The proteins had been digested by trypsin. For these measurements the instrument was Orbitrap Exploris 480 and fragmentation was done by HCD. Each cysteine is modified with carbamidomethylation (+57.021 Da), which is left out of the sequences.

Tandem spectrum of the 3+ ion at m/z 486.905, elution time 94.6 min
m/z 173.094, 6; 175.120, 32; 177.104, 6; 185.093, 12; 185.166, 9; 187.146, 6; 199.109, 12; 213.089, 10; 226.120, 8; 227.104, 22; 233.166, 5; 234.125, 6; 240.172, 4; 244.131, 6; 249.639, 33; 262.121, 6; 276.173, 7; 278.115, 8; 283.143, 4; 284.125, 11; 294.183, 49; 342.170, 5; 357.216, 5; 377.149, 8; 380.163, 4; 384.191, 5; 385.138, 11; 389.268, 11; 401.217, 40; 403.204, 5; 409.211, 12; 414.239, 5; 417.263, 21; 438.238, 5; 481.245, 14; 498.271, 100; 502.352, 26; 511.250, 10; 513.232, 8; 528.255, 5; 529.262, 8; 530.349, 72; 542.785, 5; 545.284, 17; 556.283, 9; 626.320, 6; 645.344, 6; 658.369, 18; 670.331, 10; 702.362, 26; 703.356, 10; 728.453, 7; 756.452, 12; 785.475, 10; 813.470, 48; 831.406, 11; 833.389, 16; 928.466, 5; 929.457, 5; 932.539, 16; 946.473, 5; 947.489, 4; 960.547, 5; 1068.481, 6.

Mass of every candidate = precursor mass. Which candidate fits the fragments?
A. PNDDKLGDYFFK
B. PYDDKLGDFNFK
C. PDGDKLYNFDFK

Result: C, PDGDKLYNFDFK.

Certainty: high
Matched peaks:
- y2+, 294.183
- y6+, 833.389
- y3+, 409.211
- a2+, 185.093
- b4+, 385.138
- y5+, 670.331
- b2+, 213.089
- y4+, 556.283
- b5+, 513.232
- y2-H2O+, 276.173
- b6+, 626.320
- y7-H2O+, 928.466
- y7+, 946.473
- y7-NH3+, 929.457